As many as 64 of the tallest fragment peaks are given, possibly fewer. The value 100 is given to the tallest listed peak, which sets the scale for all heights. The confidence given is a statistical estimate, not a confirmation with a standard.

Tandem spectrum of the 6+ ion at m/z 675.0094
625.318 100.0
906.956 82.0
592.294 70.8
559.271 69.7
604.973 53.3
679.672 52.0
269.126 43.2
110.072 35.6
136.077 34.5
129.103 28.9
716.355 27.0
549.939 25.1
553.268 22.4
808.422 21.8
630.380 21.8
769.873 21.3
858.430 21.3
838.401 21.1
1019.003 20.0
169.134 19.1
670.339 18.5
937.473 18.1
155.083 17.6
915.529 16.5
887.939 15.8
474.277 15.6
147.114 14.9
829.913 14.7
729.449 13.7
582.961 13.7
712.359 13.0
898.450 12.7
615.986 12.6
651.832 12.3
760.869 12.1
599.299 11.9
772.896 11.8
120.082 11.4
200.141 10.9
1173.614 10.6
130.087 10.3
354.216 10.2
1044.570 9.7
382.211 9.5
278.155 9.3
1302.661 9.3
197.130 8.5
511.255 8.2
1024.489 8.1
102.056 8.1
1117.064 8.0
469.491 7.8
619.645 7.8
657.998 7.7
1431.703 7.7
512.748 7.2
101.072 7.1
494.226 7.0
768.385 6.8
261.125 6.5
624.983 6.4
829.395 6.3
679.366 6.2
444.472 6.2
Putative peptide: RHQGTVTEDKNNASHVVYPVPGNLEEEEWVRPVMK
Certainty: 99%
Formula: C176H274N52O56S
Mass error: +5.3 ppm
Explained intensity: 82%
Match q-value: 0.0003
From protein: SWI/SNF complex subunit SMARCC2 (SMARCC2, Q8TAQ2)
Organism: Homo sapiens
Measured neutral mass: 4044.013 Da
Matched peaks: {"y1": 147.114, "y2": 278.155, "y4": 474.277, "y5": 630.380, "y6": 729.449, "y7": 915.529, "y8": 1044.570, "y9": 1173.614, "y10": 1302.661, "y10(2+)": 651.832, "y11": 1431.703, "y11(2+)": 716.355, "y12(2+)": 772.896, "y13(2+)": 829.913, "y14(2+)": 858.430, "y15(2+)": 906.956, "y15(3+)": 604.973, "b6": 679.366, "b9": 1024.489, "b9(2+)": 512.748, "b14(2+)": 769.873, "b15(2+)": 838.401, "b15(3+)": 559.271, "b16(2+)": 887.939, "b16(3+)": 592.294, "b17(2+)": 937.473, "b17(3+)": 625.318, "b18(2+)": 1019.003, "b18(3+)": 679.672, "b20(2+)": 1117.064, "y1-18": 129.103, "y1-17": 130.087, "y2-17": 261.125, "y15-17(2+)": 898.450, "b14-18(2+)": 760.869, "b15-18(2+)": 829.395, "int(PG)": 155.083, "int(PV-28)": 169.134, "int(PV)": 197.130, "int(PGN)": 269.126, "int(PGNL)": 382.211, "int(PGNLE)": 511.255, "imm(Q)": 101.072, "imm(E)": 102.056, "imm(H)": 110.072, "imm(Y)": 136.077}

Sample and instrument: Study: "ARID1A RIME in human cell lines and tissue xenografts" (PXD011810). Sampled organism(s): Homo sapiens. DSG and formaldehyde double crosslinking, chromatin isolation, antibody immunoprecipitation with Protein A Dynabeads, on-bead trypsin digestion, C18 cleanup; non-quantitative runs on Q Exactive HF with data-dependent top-10 HCD MS2. Conditions of this sample: treatment: BRG1 immunoprecipitation; extract: chromatin-bound proteins (RIME); method: Q Exactive HF, data-dependent MS2, label-free. Protein cleavage by trypsin. Fragmentation mode: HCD.